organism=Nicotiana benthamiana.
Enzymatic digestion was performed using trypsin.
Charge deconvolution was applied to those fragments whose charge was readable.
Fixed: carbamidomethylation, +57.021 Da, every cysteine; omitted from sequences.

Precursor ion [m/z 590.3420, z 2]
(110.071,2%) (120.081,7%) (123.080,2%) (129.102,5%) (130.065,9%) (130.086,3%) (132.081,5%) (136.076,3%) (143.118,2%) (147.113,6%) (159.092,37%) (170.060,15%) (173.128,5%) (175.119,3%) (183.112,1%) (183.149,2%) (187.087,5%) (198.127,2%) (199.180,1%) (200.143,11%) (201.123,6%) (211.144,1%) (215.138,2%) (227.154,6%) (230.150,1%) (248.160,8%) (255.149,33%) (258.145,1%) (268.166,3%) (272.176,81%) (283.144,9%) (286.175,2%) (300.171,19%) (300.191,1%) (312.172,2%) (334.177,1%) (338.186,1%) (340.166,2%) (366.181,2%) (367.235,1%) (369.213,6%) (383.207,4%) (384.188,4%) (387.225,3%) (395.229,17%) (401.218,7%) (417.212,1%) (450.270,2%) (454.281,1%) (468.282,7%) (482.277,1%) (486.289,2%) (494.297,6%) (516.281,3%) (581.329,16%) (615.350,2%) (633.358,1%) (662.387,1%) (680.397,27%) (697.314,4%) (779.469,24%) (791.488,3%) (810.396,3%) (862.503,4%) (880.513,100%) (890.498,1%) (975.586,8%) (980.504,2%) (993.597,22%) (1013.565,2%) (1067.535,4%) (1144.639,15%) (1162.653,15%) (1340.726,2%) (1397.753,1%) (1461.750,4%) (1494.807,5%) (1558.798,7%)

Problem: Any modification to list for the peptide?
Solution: No modification to report.

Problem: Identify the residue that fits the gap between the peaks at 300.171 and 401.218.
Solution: Measured gap 101.047 versus residue mass 101.048: a match to threonine (T).

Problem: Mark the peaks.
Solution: y1 +K 147.11; y2 +T 248.16; y3 +F 395.23; y4 +V 494.30; y5 +S 581.33; y6 +V 680.40; y7 +V 779.47; y8 +T 880.51; y9 +L 993.60; b2 +WL 300.17; b3 +T 401.22; y1-H2O 129.10; y1-NH3 130.09; y2-H2O 230.15; y6-H2O 662.39; y8-H2O 862.50; y9-H2O 975.59; b3-H2O 383.21; b4-H2O 482.28; a2 272.18; internal-TV-CO 173.13; internal-TV-H2O 183.11; internal-TV 201.12; internal-LT 215.14; internal-VVS-H2O 268.17; internal-VVS 286.18; internal-TVV 300.19; internal-SVF 334.18; internal-TVVS 387.23; Imm-F 120.08; Imm-W 159.09

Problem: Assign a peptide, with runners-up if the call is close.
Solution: WLTVVSVFTK
P(correct): 0.99

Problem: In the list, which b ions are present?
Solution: b2 and b3.

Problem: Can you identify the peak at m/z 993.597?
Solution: The peak at m/z 993.597 belongs to y9, i.e. the last 9 residues (LTVVSVFTK), charge 1+.

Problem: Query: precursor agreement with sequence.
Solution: We calculate m/z 590.3422, so the error is -0.4 ppm.

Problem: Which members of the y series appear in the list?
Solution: y1, y2, y3, y4, y5, y6, y7, y8 and y9.